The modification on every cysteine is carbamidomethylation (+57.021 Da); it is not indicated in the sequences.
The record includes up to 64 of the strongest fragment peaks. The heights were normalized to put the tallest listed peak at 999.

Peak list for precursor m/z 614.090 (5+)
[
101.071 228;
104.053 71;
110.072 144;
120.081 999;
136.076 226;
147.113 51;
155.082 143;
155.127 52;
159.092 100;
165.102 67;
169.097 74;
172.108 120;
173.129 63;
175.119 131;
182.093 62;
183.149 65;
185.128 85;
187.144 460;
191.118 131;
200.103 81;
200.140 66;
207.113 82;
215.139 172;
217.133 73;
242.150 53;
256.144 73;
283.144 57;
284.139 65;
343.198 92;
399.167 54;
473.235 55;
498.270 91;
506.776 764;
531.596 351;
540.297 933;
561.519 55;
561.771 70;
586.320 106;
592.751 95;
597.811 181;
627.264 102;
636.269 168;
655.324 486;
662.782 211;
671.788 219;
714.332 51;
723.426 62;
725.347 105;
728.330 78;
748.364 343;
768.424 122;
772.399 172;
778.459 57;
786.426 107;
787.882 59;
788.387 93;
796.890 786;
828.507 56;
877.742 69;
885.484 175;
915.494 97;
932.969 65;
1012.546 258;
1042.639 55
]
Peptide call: QAAFQMQMHESALPWDDHRPQVTWR at M+1
Est. probability: 40%
Not ruled out: QAAFQ[Deamidated]MQMHESALPWDDHRPQVTWR, probability 25%; QAAFQMQ[Deamidated]MHESALPWDDHRPQVTWR, probability 25%
Species: Homo sapiens
Ions assigned for the leading candidate:
[
101.071 228 <a1>;
104.053 71 <Imm-M>;
110.072 144 <Imm-H>;
120.081 999 <Imm-F>;
136.076 226 <unknown>;
147.113 51 <unknown>;
155.082 143 <unknown>;
155.127 52 <unknown>;
159.092 100 <Imm-W>;
165.102 67 <unknown>;
169.097 74 <unknown>;
172.108 120 <a2>;
173.129 63 <unknown>;
175.119 131 <y1>;
182.093 62 <b2-H2O>;
183.149 65 <unknown>;
185.128 85 <internal-AL>;
187.144 460 <unknown>;
191.118 131 <unknown>;
200.103 81 <b2>;
200.140 66 <unknown>;
207.113 82 <unknown>;
215.139 172 <unknown>;
217.133 73 <unknown>;
242.150 53 <unknown>;
256.144 73 <internal-PW-CO>;
283.144 57 <unknown>;
284.139 65 <internal-PW>;
343.198 92 <unknown>;
399.167 54 <internal-PWD>;
473.235 55 <unknown>;
498.270 91 <unknown>;
506.776 764 <unknown>;
531.596 351 <y12 3+>;
540.297 933 <y8 2+>;
561.519 55 <unknown>;
561.771 70 <unknown>;
586.320 106 <unknown>;
592.751 95 <b10-H2O 2+>;
597.811 181 <y9 2+>;
627.264 102 <unknown>;
636.269 168 <b11-H2O 2+>;
655.324 486 <y10 2+>;
662.782 211 <unknown>;
671.788 219 <b12-H2O 2+>;
714.332 51 <unknown>;
723.426 62 <unknown>;
725.347 105 <unknown>;
728.330 78 <b13-H2O 2+>;
748.364 343 <y11 2+>;
768.424 122 <unknown>;
772.399 172 <unknown>;
778.459 57 <unknown>;
786.426 107 <y6>;
787.882 59 <y12-H2O 2+>;
788.387 93 <y12-H2O 2+ isotope>;
796.890 786 <y12 2+>;
828.507 56 <unknown>;
877.742 69 <unknown>;
885.484 175 <unknown>;
915.494 97 <unknown>;
932.969 65 <unknown>;
1012.546 258 <unknown>;
1042.639 55 <unknown>
]

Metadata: Material from Homo sapiens was analysed. The sample: strain: HEK293; material: cells; method: SILAC labelling; fraction: 03. Protease for the digest: trypsin. Fragmentation type: HCD.